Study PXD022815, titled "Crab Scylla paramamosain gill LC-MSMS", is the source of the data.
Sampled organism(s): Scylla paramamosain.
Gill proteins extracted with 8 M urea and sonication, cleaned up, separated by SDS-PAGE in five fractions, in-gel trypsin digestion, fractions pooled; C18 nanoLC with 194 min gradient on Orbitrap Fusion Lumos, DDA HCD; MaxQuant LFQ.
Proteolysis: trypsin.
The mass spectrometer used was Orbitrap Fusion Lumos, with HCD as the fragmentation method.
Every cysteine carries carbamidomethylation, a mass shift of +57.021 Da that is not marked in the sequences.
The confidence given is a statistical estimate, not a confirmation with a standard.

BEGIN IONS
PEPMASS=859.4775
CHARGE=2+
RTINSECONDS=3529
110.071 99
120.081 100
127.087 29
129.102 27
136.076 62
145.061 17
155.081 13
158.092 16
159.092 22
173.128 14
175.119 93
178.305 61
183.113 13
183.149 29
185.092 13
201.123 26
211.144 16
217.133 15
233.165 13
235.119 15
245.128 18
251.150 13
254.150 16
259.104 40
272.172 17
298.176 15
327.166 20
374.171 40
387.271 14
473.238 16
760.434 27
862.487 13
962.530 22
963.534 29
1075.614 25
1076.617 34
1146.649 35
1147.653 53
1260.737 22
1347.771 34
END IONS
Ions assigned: imm(F) at 120.08; b2 at 145.06; y1-17 at 158.09; y1 at 175.12; b3 at 259.10; int(PFE) at 374.17; y3 at 387.27; int(PFEV) at 473.24; y6 at 760.43; y8 at 962.53; y9 at 1075.61; y10 at 1146.65
What it could be:
1) SGNLSLALTTPFEVLR (prob. 0.99)
Modifications: none
Mass error: -0.3 ppm
Intensity explained: 37%
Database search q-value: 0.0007
Precursor neutral mass: 1716.940 Da